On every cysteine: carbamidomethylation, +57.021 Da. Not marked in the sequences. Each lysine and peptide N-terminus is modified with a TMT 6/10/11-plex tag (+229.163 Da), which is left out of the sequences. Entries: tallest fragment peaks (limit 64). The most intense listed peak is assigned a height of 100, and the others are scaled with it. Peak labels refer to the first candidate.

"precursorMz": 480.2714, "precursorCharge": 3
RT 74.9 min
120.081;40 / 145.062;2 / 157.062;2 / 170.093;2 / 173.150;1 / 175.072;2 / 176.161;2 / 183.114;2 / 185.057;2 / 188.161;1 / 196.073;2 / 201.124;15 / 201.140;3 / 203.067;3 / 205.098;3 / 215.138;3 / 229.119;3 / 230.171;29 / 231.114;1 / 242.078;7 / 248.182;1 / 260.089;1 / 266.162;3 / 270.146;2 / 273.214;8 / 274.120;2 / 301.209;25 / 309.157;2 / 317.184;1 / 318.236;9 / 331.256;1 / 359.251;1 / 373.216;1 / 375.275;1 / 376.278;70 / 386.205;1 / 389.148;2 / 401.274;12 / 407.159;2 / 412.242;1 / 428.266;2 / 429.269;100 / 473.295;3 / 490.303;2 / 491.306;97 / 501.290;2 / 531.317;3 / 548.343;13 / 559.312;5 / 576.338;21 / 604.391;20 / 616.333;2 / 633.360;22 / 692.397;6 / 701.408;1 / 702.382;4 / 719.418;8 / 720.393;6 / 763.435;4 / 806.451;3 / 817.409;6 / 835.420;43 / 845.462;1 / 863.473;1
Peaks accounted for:
376.278  y1
491.306  y2
604.391  y3
719.418  y4
806.451  y5
863.473  y6
301.209  b1
429.269  b2
576.338  b3
633.360  b4
720.393  b5
835.420  b6
359.251  y1-NH3
473.295  y2-H2O
701.408  y4-H2O
845.462  y6-H2O
412.242  b2-NH3
559.312  b3-NH3
616.333  b4-NH3
702.382  b5-H2O
817.409  b6-H2O
273.214  a1
401.274  a2
548.343  a3
692.397  a5
145.062  int(GS)
175.072  int(SD-CO)
185.057  int(SD-H2O)
201.124  int(DL-CO)
203.067  int(SD)
205.098  int(FG)
229.119  int(DL)
242.078  int(GSD-H2O)
260.089  int(GSD)
407.159  int(FGSD)
120.081  imm(F)
230.171  tag ion
Shortlist:
1) AQFGSDLDK [firm]
Formula: C58[13C]8H105N13[15N]2O20
Calculated mass: 1437.7869 Da
Precursor mass error: +3.8 ppm
Explained intensity: 91%
Bonds covered: 8 of 8
Observed mass: 1437.792 Da

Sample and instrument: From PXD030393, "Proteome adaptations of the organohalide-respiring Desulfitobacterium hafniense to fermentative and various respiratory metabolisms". The sample was prepared from Desulfitobacterium hafniense DCB-2. The digest was prepared with trypsin. Fragmentation by HCD; spectra measured on Orbitrap Fusion Lumos.